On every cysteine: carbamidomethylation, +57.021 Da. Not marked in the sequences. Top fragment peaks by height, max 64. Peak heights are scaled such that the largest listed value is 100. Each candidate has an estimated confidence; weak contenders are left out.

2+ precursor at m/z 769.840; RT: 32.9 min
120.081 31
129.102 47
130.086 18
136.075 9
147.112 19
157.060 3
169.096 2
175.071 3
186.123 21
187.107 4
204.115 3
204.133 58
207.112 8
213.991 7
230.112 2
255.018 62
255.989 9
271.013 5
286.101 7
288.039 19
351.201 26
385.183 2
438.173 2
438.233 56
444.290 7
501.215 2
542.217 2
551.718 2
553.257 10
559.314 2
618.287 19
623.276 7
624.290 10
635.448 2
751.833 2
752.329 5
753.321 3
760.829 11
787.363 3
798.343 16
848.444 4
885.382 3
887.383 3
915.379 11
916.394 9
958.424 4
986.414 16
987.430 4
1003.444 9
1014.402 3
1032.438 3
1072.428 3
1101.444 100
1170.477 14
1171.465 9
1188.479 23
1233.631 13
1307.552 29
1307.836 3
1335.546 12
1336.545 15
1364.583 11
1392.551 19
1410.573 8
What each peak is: F immonium (120.08) | y1-H2O (129.10) | y1-NH3 (130.09) | Y immonium (136.08) | y1 (147.11) | b2-H2O (157.06) | b2 (175.07) | y2-H2O (186.12) | y2-NH3 (187.11) | y2 (204.13) | b3-H2O (286.10) | y3 (351.20) | y7-H2O²⁺ (385.18) | y4 (438.23) | b9-H2O²⁺ (542.22) | y5 (553.26) | y10²⁺ (618.29) | b5 (623.28) | y6 (624.29) | parent-H2O²⁺ (760.83) | y7 (787.36) | a7 (887.38) | b7 (915.38) | y8 (916.39) | a8 (958.42) | b8 (986.41) | b9 (1101.44) | b10-H2O (1170.48) | b10 (1188.48) | a11 (1307.55) | b11 (1335.55) | b11 isotope (1336.55) | b12 (1392.55)
Rank 1: SSEYREYADSFGK (prob. 99%)
Elemental formula: C67H95N17O25
Calculated mass: 1537.6685 Da
Matched intensity: 73%
Cleavages seen: 10 of 12
Protein match: Ethanolamine-phosphate cytidylyltransferase (PCYT2, Q99447)
Protein's organism: Homo sapiens

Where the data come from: The sample originates from Homo sapiens. Spectra were acquired by HCD fragmentation.